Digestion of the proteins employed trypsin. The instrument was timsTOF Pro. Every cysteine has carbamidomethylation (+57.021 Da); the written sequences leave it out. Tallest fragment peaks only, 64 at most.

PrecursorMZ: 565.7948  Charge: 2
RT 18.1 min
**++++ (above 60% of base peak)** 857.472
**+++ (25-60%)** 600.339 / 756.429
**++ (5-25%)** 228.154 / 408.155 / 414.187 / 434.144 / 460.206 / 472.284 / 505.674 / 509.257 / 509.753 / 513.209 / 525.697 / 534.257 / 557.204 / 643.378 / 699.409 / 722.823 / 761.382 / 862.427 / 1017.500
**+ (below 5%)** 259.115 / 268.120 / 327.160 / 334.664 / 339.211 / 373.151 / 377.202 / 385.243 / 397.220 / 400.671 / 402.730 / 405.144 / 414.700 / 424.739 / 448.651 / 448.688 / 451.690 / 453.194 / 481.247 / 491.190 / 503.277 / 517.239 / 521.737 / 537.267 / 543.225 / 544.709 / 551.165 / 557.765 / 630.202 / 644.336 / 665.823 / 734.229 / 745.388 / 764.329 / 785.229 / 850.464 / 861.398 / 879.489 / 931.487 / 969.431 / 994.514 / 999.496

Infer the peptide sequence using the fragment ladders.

Precursor m/z 565.7948 at 2+ works out to 1129.575 Da neutral mass.

y-ion series, C-terminus onward, starting at 19.018 (water plus a proton):
y? 472.284: +453.266 = residues not identified by this step
y? 600.339: +128.055 = Q
y? 699.409: +99.070 = V
y? 756.429: +57.020 = G
y? 857.472: +101.043 = T
y? 1017.500: +160.028 = C(+57.02)
End of the y ladder to MH+: 113.08 = L/I

Combined: LCTGVQ[453.266]. These steps give only the mass of each gap. L stands for leucine or isoleucine, which have the same mass.

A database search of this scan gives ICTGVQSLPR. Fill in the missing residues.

453.266 Da is SLPR, whose residues add up to 453.270.
Its calculated mass is 1129.591 Da, and the precursor gives 1129.575.

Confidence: very high, 99%
Fragment assignments: 857.472 (y8) | 600.339 (y5) | 756.429 (y7) | 1017.500 (y9) | 472.284 (y4) | 699.409 (y6) | 509.257 (y9²⁺) | 999.496 (y9-H2O)